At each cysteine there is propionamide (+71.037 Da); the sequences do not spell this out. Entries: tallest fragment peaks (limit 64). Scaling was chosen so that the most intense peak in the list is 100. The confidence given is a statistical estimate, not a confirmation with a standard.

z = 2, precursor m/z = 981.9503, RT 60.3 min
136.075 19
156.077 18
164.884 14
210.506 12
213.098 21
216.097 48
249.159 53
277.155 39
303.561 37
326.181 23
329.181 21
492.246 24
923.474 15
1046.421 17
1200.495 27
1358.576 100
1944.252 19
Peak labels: 1358.58 [y_13]; 249.16 [a_2]; 216.10 [int. SQ]; 277.16 [b_2]; 1200.50 [y_11]; 492.25 [b_4]; 326.18 [y_3]; 213.10 [y_2]; 329.18 [int. ISQ]; 136.08 [Imm-Y]; 156.08 [y_1]
Likeliest peptide: YISQISAAEDDDESLLGH (prob. 90%)
Mods: none
Molecular formula: C83H127N21O34
Monoisotopic mass: 1961.8854 Da
Error: +0.3 ppm
Explained intensity: 77%
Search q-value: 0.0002
Specificity: one end was not made by the enzyme
Residues whose order the peaks leave open: Y1-I2, S3-Q4, S6-A7, A8-L15

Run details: Biological source: Bos taurus. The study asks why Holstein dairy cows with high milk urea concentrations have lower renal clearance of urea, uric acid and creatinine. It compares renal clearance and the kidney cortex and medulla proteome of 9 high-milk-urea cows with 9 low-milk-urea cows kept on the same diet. Recorded for this sample: strain: German Holstein; material: kidney cortex and medulla; medium: total mixed ration, 15% crude protein. The peptides result from digestion with trypsin. Data acquired on Q Exactive HF.